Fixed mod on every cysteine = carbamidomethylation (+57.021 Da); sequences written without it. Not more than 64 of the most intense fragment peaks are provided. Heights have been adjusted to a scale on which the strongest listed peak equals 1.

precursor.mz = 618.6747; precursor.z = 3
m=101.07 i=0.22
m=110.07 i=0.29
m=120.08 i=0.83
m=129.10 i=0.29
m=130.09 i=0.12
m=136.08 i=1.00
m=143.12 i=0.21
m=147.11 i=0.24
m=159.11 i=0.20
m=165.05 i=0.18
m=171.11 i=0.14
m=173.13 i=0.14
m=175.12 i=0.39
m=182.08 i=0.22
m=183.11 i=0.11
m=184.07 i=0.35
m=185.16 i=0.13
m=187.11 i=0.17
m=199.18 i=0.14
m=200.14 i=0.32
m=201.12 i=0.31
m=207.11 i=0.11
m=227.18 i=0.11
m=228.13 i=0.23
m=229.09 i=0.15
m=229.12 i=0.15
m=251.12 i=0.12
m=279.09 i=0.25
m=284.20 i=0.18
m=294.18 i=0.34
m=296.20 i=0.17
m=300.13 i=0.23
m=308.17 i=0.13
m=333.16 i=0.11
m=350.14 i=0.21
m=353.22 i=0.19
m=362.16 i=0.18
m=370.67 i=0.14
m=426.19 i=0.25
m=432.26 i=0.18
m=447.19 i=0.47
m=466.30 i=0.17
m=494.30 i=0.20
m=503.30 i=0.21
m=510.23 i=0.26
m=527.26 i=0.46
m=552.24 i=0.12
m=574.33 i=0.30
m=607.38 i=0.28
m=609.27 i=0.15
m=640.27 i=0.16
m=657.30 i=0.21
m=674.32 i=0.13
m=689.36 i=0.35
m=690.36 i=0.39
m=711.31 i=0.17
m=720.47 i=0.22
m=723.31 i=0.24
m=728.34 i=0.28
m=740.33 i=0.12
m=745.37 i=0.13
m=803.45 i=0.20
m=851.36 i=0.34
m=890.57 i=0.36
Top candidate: AVHEDGNQLGLILSIFK
Conf.: 99%
Molecular formula: C84H136N22O25
Calculated monoisotopic mass: 1853.0047 Da
Precursor mass error: -1.3 ppm
Intensity explained: 36%
Protein: cyclin-dependent kinase (div-4, Q7RZ48)
Residues: 302-318
Taxon: Neurospora crassa
Order taken from the database: A1-V2, E4-D5, G10-L11, S14-I15
Marked peaks: 101.07 (immonium Q), 110.07 (immonium H), 120.08 (immonium F), 129.10 (y1-H2O), 130.09 (y1-NH3), 143.12 (a2), 147.11 (y1), 171.11 (b2), 284.20 (int. LGL), 294.18 (y2), 300.13 (int. GNQ), 308.17 (b3), 362.16 (b7(2+)), 426.19 (b8(2+)), 494.30 (y4), 552.24 (b5), 607.38 (y5), 609.27 (b6), 720.47 (y6), 723.31 (b7), 851.36 (b8), 890.57 (y8)

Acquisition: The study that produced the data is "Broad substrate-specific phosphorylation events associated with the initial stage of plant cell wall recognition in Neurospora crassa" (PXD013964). Organism: Neurospora crassa. Recorded for this sample: strain: FGSC 2489; genotype: wild type; medium: Vogel's salts, pre-grown on 2% sucrose; treatment: cellobiose; dose: 0.5%; time: 2 minute. Digestion: trypsin. Analysis was carried out on Q Exactive.